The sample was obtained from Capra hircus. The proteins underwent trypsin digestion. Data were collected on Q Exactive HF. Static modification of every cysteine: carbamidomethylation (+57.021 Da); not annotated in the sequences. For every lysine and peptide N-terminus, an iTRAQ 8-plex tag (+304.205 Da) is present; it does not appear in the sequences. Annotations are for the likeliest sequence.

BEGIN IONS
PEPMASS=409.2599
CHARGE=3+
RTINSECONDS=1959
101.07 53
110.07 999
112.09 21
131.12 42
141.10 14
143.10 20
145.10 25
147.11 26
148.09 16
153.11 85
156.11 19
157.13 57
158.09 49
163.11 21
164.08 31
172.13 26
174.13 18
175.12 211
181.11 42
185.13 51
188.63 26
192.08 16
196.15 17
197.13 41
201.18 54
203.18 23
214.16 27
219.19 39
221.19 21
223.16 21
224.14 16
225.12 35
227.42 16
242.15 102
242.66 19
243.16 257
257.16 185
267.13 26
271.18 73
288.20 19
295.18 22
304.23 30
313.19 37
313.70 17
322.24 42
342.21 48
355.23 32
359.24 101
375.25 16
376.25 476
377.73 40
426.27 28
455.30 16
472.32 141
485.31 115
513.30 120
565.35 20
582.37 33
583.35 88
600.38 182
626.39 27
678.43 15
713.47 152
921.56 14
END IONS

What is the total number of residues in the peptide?
It has 9 residues.

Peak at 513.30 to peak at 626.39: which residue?
Here the gap is 113.09, a match for leucine or isoleucine (L/I) with its residue mass of 113.08.

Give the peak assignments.
m/z 110.07: imm. H
m/z 112.09: imm. R-NH3
m/z 157.13: int. AL-CO
m/z 158.09: y1-NH3+
m/z 175.12: y1+
m/z 185.13: int. AL
m/z 242.15: int. LGA
m/z 257.16: b2++
m/z 313.70: b3++
m/z 342.21: b4++
m/z 355.23: int. LGAL
m/z 359.24: y3+
m/z 376.25: b1+
m/z 377.73: b5++
m/z 455.30: y4-NH3+
m/z 472.32: y4+
m/z 485.31: a2+
m/z 513.30: b2+
m/z 583.35: y6-NH3+
m/z 600.38: y6+
m/z 626.39: b3+
m/z 713.47: y7+

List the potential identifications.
{"AHLGALLAR": 0.95}

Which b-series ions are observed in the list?
b1, b2, b3, b4 and b5.